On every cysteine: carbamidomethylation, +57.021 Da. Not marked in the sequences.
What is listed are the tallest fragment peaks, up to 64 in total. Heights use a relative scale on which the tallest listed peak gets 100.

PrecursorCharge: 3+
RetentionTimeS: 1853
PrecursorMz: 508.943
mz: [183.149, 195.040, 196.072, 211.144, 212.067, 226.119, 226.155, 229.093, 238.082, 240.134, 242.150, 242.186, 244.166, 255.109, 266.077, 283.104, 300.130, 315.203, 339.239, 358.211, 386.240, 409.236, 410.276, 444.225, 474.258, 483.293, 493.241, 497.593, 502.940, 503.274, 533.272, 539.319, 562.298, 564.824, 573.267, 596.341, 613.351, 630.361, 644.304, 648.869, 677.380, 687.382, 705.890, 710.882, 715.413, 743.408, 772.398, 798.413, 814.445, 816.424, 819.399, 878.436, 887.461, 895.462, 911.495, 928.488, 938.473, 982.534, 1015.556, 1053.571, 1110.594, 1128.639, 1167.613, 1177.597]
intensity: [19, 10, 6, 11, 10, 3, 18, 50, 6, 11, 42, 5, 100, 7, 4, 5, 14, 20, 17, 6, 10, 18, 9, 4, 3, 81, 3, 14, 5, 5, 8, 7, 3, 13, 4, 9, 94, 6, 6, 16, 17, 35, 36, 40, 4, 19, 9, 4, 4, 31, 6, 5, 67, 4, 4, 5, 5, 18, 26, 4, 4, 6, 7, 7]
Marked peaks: y2 +PK at 244.17; y3 +A at 315.20; y4 +A at 386.24; y5 +P at 483.29; y5++ at 242.15; y6 +F at 630.36; y7 +G at 687.38; y8 +E at 816.42; y9 +A at 887.46; y10 +K at 1015.56; y11 +L at 1128.64; y11++ at 564.82; y12++ +P at 613.35; y13++ +A at 648.87; y14++ +G at 677.38; y15++ +G at 705.89; b3 +NGG at 229.09; b4 +A at 300.13; b10 at 895.46; y2-H2O at 226.16; y8-H2O at 798.41; b3-NH3 at 212.07; b4-NH3 at 283.10; b6-NH3 at 493.24; b10-NH3 at 878.44; precursor-H2O+++ at 502.94; precursor-NH3+++ at 503.27; PL-CO internal at 183.15; PL internal at 211.14; GAP internal at 226.12; PAA internal at 240.13; LK internal at 242.19; PLK internal at 339.24; APLK internal at 410.28; PLKAE internal at 539.32; PLKAEG internal at 596.34
Suggested sequence: NGGAPLKAEGFPAAPK - confident
Mods: none; Explained intensity: 78%; Backbone bonds with an ion: 14 of 15; Source protein: Reticulon-like protein (CTHT_0038600, G0S8M4); Species: Chaetomium thermophilum; Neutral mass: 1523.807 Da; Residues whose order the peaks leave open: P15-K16

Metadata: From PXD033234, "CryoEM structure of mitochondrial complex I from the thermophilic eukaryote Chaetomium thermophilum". Source organism: Thermochaetoides thermophila. The sample: material: purified mitochondrial complex I. Proteins were cut into peptides with trypsin. Fragmentation: HCD; instrument: Orbitrap Fusion Lumos.